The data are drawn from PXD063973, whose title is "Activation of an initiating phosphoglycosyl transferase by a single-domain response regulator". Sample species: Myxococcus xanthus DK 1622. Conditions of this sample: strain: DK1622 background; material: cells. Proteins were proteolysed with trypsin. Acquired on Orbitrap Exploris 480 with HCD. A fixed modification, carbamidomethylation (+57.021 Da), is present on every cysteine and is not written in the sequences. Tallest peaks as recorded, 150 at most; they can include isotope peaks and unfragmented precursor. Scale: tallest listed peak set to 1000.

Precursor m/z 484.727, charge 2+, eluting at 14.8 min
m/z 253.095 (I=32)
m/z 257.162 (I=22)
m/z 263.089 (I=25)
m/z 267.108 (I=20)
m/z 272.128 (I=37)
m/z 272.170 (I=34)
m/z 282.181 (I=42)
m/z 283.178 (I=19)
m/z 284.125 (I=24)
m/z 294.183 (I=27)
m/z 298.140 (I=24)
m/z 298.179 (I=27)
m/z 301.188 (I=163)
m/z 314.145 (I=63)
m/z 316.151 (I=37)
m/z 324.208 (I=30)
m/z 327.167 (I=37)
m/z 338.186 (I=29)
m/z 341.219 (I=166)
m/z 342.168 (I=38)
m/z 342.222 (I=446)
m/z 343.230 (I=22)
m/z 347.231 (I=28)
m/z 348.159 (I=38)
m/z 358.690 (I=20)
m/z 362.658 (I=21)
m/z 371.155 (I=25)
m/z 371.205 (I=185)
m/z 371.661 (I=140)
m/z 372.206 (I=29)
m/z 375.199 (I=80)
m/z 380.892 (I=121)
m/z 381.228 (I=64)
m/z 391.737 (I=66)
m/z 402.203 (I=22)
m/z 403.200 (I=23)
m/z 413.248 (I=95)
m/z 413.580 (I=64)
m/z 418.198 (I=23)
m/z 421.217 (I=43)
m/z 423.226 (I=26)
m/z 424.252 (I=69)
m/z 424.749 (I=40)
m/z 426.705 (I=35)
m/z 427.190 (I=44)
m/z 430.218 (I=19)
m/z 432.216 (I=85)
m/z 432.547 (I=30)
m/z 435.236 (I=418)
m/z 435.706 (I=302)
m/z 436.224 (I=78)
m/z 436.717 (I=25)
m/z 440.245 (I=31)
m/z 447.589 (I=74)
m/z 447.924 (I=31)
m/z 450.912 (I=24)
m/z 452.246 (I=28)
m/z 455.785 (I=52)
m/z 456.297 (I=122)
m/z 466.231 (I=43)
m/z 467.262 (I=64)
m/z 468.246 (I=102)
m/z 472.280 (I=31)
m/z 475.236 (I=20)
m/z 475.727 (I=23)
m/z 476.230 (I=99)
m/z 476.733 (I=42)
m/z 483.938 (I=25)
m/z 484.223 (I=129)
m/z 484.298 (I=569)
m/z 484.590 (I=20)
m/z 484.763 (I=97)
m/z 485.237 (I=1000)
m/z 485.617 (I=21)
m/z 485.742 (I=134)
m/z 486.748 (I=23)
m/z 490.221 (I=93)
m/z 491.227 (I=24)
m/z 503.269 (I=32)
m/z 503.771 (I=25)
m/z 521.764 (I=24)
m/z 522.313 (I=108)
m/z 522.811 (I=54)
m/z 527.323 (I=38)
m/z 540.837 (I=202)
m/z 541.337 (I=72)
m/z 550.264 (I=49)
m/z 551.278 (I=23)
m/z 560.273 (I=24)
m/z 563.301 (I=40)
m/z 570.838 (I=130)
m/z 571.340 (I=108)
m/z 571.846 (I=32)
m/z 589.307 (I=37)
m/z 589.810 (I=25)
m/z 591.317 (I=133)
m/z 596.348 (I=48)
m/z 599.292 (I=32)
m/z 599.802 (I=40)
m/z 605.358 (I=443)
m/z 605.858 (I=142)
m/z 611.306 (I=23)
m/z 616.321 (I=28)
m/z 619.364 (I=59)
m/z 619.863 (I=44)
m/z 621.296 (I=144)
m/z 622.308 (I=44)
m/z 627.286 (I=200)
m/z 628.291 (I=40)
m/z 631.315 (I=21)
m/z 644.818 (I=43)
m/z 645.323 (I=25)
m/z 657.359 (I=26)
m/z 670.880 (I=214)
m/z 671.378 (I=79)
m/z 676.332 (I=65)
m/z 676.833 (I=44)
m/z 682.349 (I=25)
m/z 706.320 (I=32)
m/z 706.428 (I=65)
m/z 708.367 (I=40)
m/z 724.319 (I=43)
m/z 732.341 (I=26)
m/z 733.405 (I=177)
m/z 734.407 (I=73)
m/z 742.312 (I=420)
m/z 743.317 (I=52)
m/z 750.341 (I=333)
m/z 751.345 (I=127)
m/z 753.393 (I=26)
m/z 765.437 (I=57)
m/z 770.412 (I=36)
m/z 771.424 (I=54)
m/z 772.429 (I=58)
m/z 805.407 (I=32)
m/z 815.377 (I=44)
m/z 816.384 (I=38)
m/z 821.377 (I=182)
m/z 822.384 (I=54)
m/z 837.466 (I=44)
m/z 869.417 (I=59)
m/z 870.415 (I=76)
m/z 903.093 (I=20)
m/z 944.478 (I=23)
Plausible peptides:
  FAEADPYR (high)
Modifications: none | Chemical formula: C44H61N11O14 | Calculated mass: 967.4399 Da | Matched intensity: 12% | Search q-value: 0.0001 | Protein match: 3-hydroxy-3-methylglutaryl coenzyme A reductase (MXAN_5020, Q1D2E8) | Protein positions: 259-266 | Organism: Myxococcus xanthus
Assigned peaks: 435.236 is y(3), 750.341 is y(6), 821.377 is y(7), 621.296 is y(5), 751.345 is y(6) M+1, 822.384 is y(7) M+1, 550.264 is y(4), 348.159 is b(3), 338.186 is y(2), 732.341 is y(6)-H2O, 475.727 is p-H2O++